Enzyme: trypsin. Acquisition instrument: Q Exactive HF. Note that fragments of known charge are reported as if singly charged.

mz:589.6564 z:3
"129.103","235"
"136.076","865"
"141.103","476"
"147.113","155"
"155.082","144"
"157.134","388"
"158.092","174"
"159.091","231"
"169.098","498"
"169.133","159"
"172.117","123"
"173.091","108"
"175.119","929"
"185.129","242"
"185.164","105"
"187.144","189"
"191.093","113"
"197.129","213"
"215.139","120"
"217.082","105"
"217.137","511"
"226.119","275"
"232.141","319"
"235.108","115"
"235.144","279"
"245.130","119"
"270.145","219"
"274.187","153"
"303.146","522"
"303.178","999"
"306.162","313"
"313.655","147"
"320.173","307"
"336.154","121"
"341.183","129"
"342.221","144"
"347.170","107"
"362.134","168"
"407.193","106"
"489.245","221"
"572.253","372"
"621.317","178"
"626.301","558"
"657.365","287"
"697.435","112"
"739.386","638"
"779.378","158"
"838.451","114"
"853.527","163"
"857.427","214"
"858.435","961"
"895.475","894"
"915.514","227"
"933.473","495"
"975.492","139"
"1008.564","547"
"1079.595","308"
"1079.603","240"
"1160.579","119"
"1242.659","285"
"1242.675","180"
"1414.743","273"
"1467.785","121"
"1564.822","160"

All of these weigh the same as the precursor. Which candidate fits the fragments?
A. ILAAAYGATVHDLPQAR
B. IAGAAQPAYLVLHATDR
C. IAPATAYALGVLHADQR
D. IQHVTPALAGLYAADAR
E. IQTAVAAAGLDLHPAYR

C. Counting the matched b and y ions gives 1 for A, 2 for B, 13 for C, 1 for D and 1 for E.

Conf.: secure, 99%
Interpreted peaks:
136.076: Imm-Y
141.103: internal AP-CO
155.082: internal AT-H2O
157.134: a2+
158.092: y1-NH3+
169.098: internal AP
173.091: internal AT
175.119: y1+
185.129: b2+
235.108: internal AY
270.145: internal PAT
303.178: y2+
313.655: y5++
336.154: internal TAY
341.183: internal APAT
407.193: internal ATAY
489.245: y4+
626.301: y5+
739.386: y6+
838.451: y7+
895.475: y8+
1008.564: y9+
1079.595: y10+
1242.659: y11+
1414.743: y13+
1467.785: y14-H2O+
1564.822: y15-H2O+